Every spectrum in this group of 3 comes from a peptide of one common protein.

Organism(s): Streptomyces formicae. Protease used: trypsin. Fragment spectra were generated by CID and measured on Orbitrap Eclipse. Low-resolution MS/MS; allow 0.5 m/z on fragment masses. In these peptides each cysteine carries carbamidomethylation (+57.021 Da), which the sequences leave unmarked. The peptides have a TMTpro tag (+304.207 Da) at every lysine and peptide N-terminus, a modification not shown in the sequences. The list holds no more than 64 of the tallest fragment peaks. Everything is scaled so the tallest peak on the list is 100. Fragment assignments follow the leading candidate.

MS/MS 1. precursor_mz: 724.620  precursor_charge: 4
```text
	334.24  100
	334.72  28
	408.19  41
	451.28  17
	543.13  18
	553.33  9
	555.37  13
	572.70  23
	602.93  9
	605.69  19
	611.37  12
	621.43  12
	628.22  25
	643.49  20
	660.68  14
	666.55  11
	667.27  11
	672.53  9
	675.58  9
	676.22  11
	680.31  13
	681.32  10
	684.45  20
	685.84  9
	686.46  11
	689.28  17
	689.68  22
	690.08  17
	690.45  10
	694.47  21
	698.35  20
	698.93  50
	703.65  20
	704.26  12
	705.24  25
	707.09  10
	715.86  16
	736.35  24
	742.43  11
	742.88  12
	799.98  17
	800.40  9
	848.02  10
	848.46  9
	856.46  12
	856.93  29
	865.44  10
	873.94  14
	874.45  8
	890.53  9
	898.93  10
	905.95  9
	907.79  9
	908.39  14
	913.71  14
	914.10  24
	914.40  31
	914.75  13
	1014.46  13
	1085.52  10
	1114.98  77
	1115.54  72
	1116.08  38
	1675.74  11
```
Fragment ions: 334.24 -> y6²⁺, 408.19 -> y11³⁺, 553.33 -> y5-NH3, 611.37 -> y11²⁺, 621.43 -> b3, 628.22 -> y17³⁺, 666.55 -> y18³⁺, 667.27 -> y6, 736.35 -> b4, 742.88 -> y13²⁺, 799.98 -> y14²⁺, 856.93 -> y15²⁺, 905.95 -> y16²⁺, 914.40 -> b14-H2O²⁺, 1014.46 -> b6, 1085.52 -> b7, 1114.98 -> b17²⁺
Sequence: DNSDYDAVLDFDAVLRDPARPAR
P(correct): 99%
Lower-ranked matches: none in contention

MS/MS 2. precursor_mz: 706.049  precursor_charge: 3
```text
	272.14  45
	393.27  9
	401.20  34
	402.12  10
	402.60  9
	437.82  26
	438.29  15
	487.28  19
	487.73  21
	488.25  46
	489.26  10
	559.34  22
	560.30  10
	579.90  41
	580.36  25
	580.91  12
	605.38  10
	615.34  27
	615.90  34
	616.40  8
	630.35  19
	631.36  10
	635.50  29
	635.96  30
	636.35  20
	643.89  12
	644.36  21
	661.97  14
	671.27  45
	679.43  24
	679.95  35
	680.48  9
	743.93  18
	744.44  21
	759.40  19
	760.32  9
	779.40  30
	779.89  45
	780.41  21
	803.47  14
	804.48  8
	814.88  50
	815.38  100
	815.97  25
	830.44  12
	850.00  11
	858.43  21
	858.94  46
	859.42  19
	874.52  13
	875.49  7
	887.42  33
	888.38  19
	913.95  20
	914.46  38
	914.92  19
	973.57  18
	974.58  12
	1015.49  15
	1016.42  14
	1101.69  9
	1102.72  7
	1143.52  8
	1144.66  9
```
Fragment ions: 272.14 -> y2, 401.20 -> y3, 402.12 -> y3+i, 488.25 -> y4, 489.26 -> y4+i, 559.34 -> y5, 560.30 -> y5+i, 579.90 -> b10²⁺, 615.34 -> b11²⁺, 630.35 -> y6, 631.36 -> y6+i, 644.36 -> b12²⁺, 679.43 -> b13²⁺, 743.93 -> b14²⁺, 759.40 -> y7, 760.32 -> y7+i, 779.89 -> b15²⁺, 803.47 -> b6, 804.48 -> b6+i, 815.38 -> b16²⁺, 830.44 -> y8, 858.94 -> b17²⁺, 874.52 -> b7, 875.49 -> b7+i, 887.42 -> y9, 888.38 -> y9+i, 913.95 -> b18-H2O²⁺, 973.57 -> b8, 974.58 -> b8+i, 1015.49 -> y11, 1101.69 -> b9, 1102.72 -> b9+i, 1143.52 -> y12
Sequence: IGGATVAVQGAGAEAASEPR
P(correct): 99%
Lower-ranked matches: none in contention

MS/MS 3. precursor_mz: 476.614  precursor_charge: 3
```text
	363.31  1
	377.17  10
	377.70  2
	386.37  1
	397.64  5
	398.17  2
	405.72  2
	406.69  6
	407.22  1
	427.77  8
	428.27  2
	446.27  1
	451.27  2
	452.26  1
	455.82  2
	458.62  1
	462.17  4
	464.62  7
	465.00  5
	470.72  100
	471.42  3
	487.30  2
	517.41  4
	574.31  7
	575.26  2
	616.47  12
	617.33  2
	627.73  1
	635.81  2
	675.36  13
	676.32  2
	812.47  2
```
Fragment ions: 377.17 -> b4²⁺, 406.69 -> y8²⁺, 427.77 -> b5²⁺, 470.72 -> precursor-H2O³⁺, 471.42 -> b6²⁺, 487.30 -> y5, 517.41 -> b2, 574.31 -> y6, 575.26 -> y6+i, 616.47 -> b3, 617.33 -> b3+i, 675.36 -> y7, 676.32 -> y7+i, 812.47 -> y8
Sequence: LVVHTSTGGPR
P(correct): 99%
Lower-ranked matches: none in contention

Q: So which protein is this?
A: Acylhydrolase (KY5_6656c, A0A291QJN2).

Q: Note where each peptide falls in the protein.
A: LVVHTSTGGPR (243-253), IGGATVAVQGAGAEAASEPR (269-288), DNSDYDAVLDFDAVLRDPARPAR (536-558).

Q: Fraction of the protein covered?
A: They cover 9% of the protein, 54 of its 590 residues.